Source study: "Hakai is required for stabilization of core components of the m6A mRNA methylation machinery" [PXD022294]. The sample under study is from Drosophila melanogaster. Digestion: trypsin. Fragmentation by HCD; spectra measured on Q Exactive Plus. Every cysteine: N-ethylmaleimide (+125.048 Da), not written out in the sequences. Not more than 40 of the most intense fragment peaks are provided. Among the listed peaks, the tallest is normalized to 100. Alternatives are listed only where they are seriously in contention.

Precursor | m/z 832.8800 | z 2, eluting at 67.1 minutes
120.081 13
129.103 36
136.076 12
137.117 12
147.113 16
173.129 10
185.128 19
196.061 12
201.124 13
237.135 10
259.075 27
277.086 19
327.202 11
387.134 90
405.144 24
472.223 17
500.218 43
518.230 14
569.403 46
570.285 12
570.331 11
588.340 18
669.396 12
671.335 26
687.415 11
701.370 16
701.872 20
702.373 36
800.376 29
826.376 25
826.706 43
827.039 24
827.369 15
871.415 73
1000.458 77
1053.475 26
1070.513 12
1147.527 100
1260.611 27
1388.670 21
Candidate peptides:
- EM[+15.9949]QLFEAETNEAAR[+10.0083] (prob. 99%)
Molecular formula: C62[13C]6H107N15[15N]4O27S
Share of listed intensity explained: 58%
Backbone bonds with an ion: 10 of 13
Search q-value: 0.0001
Order taken from the database: E1-M2, N10-E11
Fragment ions:
mz,ion
185.128,y1
327.202,y3
570.285,y5
671.335,y6
800.376,y7
871.415,y8
1000.458,y9
1147.527,y10
1260.611,y11
1388.670,y12
277.086,b2
405.144,b3
518.230,b4
259.075,b2-H2O
387.134,b3-H2O
500.218,b4-H2O
120.081,immonium F